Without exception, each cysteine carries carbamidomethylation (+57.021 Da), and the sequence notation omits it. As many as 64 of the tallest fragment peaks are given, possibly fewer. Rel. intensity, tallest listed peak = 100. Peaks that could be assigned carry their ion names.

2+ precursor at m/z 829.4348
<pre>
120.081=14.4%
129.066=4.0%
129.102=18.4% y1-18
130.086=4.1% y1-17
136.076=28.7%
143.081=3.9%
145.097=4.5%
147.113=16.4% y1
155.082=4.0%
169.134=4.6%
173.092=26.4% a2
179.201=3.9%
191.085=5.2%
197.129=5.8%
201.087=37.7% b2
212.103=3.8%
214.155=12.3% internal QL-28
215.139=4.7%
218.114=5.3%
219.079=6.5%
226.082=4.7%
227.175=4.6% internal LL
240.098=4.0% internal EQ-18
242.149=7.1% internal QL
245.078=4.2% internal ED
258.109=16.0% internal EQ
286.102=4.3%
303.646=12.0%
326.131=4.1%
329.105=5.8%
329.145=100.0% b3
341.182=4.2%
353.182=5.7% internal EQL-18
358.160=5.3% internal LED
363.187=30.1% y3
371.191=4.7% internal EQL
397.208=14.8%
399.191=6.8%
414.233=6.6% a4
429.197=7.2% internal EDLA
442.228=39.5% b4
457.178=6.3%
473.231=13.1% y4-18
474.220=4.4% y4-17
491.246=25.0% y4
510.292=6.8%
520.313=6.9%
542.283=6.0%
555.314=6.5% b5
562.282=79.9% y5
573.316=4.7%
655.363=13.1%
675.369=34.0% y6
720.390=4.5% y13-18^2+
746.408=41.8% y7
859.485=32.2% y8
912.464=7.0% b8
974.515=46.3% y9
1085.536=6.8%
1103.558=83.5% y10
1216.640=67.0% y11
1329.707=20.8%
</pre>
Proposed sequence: AEQLLEDLAIAQSEK (almost certain, 99%)
PTMs: none | Elemental formula: C71H120N18O27 | Monoisotopic mass: 1656.8570 Da | Precursor error: -1.2 ppm | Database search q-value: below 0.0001 | From protein: ABC transporter ATP-binding protein (IGS65_002335, A0AAX1K3Q0) | Residues: 113-127 | Taxon: Streptococcus mutans | Observed mass: 1656.855 Da

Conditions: This sample is of Streptococcus mutans serotype C origin. Recorded for this sample: material: cytoplasmic membrane; medium: Terleckyj defined medium; genotype: srtA deletion. The peptides come from proteins digested with trypsin. Analysis was carried out on Q Exactive HF.